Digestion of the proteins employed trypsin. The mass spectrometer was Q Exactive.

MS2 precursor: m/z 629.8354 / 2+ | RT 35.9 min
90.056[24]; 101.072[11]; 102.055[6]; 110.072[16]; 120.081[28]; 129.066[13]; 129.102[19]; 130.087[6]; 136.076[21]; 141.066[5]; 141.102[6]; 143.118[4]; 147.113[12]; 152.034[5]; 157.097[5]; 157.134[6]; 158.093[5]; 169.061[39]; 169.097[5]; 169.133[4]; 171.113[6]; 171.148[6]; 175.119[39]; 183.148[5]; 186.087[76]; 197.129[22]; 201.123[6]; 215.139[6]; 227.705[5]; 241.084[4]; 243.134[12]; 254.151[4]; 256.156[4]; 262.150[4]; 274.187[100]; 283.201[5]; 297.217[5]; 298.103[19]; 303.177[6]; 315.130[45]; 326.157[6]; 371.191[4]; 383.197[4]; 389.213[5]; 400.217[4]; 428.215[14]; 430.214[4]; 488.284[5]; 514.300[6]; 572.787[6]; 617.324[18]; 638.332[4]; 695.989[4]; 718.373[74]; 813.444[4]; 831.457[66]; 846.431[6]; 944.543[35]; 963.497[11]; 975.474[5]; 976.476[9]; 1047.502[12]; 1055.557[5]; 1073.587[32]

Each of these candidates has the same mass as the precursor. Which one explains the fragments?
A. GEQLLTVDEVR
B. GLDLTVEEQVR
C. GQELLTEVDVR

Candidate C. Per candidate, the matched b and y ions number 8 for A, 3 for B and 12 for C.

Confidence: almost certain, 99%
What each peak is: 274.187: y2; 186.087: b2; 718.373: y6; 831.457: y7; 315.130: b3; 175.119: y1; 169.061: b2-17; 944.543: y8; 1073.587: y9; 197.129: LT-18 internal; 298.103: b3-17; 617.324: y5; 428.215: b4; 243.134: EL internal; 101.072: immonium Q; 215.139: LT internal; 102.055: immonium E; 389.213: y3; 158.093: a2; 488.284: y4; 813.444: y7-18; 371.191: QEL internal; 400.217: a4